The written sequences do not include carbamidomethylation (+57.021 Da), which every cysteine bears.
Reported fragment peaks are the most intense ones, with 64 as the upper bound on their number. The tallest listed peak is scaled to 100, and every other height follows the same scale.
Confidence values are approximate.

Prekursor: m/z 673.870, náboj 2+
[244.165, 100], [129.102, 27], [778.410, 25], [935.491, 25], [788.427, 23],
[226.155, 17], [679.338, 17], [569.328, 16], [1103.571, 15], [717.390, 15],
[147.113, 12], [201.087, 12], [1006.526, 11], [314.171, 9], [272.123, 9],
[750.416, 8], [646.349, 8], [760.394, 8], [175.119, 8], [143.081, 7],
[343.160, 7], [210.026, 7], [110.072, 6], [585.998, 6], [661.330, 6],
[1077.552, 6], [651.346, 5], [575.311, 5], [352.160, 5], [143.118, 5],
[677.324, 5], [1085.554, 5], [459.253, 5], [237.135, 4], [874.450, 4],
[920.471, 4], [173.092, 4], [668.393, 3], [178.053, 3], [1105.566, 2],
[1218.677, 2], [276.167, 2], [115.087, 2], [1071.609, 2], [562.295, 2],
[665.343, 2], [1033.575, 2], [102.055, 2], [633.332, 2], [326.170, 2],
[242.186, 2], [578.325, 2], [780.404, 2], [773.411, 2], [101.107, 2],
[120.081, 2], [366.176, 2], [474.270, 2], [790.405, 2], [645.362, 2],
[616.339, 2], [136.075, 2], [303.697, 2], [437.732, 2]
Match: EALLDHVPLDPK (confident)
Modified residues: none | Backbone bonds with an ion: 7 of 11 | Protein: 6-phosphogluconolactonase (pgl, A0A9R0U877) | Residues: 92-103 | Species: Amycolatopsis mediterranei | Neutral mass: 1345.725 Da | Stretches of unproven order: E1-A2, D5-H6, P8-D10
Matched peaks:
  244.165 y2+
  129.102 y1-H2O+
  778.410 b7+
  788.427 y7-NH3+
  226.155 y2-H2O+
  679.338 b6+
  569.328 y5+
  1103.571 b10+
  147.113 y1+
  201.087 b2+
  314.171 b3+
  750.416 a7+
  760.394 b7-H2O+
  110.072 immonium H
  661.330 b6-H2O+
  651.346 a6+
  352.160 DHV internal
  1085.554 b10-H2O+
  237.135 HV internal
  920.471 y8+
  173.092 a2+
  668.393 y6+
  1033.575 y9+
  102.055 a1+
  326.170 PLD internal
  101.107 immonium K
  366.176 LDH internal
Probable second peptide in the scan: AAEAAFAAATGLER [z=2] - b2+ 143.081, y1+ 175.119, b3+ 272.123, b4+ 343.160, y4+ 474.270, y5+ 575.311, y6+ 646.349, y7+ 717.390, y9+ 935.491, y10+ 1006.526

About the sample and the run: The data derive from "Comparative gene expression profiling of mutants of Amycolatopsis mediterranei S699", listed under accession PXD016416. The sample was taken from Amycolatopsis mediterranei S699. Recorded for this sample: material: cells. The digesting enzyme was trypsin. Run on Q Exactive.